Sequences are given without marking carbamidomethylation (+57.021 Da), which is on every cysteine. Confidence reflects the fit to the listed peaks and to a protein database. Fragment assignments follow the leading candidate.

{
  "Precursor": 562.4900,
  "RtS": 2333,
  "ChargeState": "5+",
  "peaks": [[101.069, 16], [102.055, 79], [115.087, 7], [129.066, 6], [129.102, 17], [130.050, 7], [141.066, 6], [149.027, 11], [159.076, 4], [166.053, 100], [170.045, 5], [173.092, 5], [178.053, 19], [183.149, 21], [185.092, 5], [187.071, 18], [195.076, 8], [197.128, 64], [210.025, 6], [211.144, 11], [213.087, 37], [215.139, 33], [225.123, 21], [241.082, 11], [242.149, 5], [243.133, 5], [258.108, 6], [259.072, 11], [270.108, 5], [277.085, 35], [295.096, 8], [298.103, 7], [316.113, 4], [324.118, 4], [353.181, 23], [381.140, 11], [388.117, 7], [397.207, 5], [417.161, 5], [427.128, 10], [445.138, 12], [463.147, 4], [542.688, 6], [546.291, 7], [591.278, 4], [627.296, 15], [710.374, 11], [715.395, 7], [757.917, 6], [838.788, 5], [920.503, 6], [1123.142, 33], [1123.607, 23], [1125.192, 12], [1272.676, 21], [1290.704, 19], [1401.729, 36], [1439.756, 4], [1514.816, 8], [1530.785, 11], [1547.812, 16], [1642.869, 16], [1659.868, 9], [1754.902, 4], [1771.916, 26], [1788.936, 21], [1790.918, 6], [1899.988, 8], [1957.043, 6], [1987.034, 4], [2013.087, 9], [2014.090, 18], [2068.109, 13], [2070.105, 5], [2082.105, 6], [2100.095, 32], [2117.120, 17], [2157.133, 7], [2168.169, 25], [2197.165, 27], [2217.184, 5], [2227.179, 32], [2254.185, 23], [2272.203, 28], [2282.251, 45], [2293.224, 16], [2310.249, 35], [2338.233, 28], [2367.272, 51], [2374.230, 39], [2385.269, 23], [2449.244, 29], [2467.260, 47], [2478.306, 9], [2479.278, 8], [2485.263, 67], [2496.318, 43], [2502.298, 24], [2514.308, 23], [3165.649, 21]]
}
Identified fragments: [(166.053, "y1"), (102.055, "a1"), (2367.272, "b21-H2O"), (2496.318, "b22-H2O"), (2374.230, "y21-CH4SO"), (1401.729, "b12-H2O"), (277.085, "y2-H2O"), (2310.249, "b20-H2O"), (215.139, "a2"), (2100.095, "b18-H2O"), (2197.165, "b19-H2O"), (1771.916, "b15-H2O"), (2502.298, "y22-CH4SO"), (353.181, "b3-H2O"), (2514.308, "b22"), (2385.269, "b21"), (225.123, "b2-H2O"), (1272.676, "b11-H2O"), (183.149, "internal-PL-CO"), (1290.704, "b11"), (187.071, "internal-EG"), (2014.090, "b17-NH3"), (2117.120, "y18-CH4SO"), (1642.869, "b14-H2O"), (627.296, "y6-CH4SO"), (710.374, "b12++"), (211.144, "internal-PL"), (2013.087, "b17-H2O"), (295.096, "y2"), (1899.988, "b16-H2O"), (1514.816, "b13-H2O"), (298.103, "internal-GEE-H2O"), (258.108, "internal-QE"), (757.917, "b13-H2O++"), (129.066, "internal-GA"), (838.788, "b22+++"), (185.092, "internal-SP"), (242.149, "internal-LQ"), (243.133, "b2"), (417.161, "y4-CH4SO"), (397.207, "internal-PLGE"), (316.113, "internal-GEE"), (159.076, "internal-EG-CO"), (463.147, "y4-H2O")]
Best match: ELQEGARQKLHELQEKLSPLGEEM(+15.99) (fairly high)
Modifications: oxidation on M24 | Elemental formula: C119H198N34O42S | Error: +0.4 ppm | Bonds covered: 6 of 23 | Protein: Apolipoprotein A-I (APOA1, P02647) | Protein's organism: Homo sapiens | Observed mass: 2807.414 Da | Order taken from the database: E1-L2, Q3-H11, L13-G21

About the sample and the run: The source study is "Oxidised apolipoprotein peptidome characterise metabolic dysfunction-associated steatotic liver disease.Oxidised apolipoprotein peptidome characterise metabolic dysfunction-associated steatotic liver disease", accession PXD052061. The sample was sourced from Homo sapiens. Was there a digestion step? No, the peptides were measured without protease treatment. Analysis was carried out on Q Exactive.